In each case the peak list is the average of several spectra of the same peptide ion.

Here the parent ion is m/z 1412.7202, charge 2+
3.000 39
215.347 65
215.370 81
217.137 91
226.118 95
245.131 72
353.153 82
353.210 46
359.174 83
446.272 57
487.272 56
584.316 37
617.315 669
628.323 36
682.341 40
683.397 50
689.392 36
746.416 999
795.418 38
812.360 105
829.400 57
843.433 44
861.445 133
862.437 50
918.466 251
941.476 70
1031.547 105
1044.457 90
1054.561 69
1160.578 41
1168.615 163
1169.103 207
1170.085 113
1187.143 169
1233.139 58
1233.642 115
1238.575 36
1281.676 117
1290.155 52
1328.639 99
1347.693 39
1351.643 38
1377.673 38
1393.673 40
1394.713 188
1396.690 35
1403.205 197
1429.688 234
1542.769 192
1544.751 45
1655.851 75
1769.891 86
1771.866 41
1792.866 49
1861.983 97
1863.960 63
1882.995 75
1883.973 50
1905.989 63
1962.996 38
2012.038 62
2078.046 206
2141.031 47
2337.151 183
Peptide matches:
- MLNKPVEELN[+0.9840]IITC[+57.0215]HLGN[+0.9840]GGSVSAIR, probable
- MLN[+0.9840]KPVEELNIITC[+57.0215]HLGN[+0.9840]GGSVSAIR, outside chance
Positional isomers that this scan does not fully resolve.
Mods: deamidation on N10, carbamidomethylation on C14 and deamidation on N18
Monoisotopic mass: 2823.4259 Da
Bond coverage: 18 of 25
Residues whose order the peaks leave open: M1-L2, G20-V22, S23-R26
Annotation, taking the likeliest candidate: 446.27 -> y4, 689.39 -> y7, 746.42 -> y8, 861.45 -> y9, 918.47 -> y10, 1031.55 -> y11, 1168.62 -> y12, 1328.64 -> y13, 1429.69 -> y14, 1542.77 -> y15, 1655.85 -> y16, 1883.97 -> y18, 245.13 -> b2, 359.17 -> b3, 487.27 -> b4, 584.32 -> b5, 683.40 -> b6, 941.48 -> b8, 1054.56 -> b9, 843.43 -> y9-H2O, 1160.58 -> y22-H2O 2+, 795.42 -> b7-NH3, 217.14 -> a2, 862.44 -> y9 isotope

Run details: In terms of species, the sample is from Escherichia coli. Fragment ions were generated by HCD.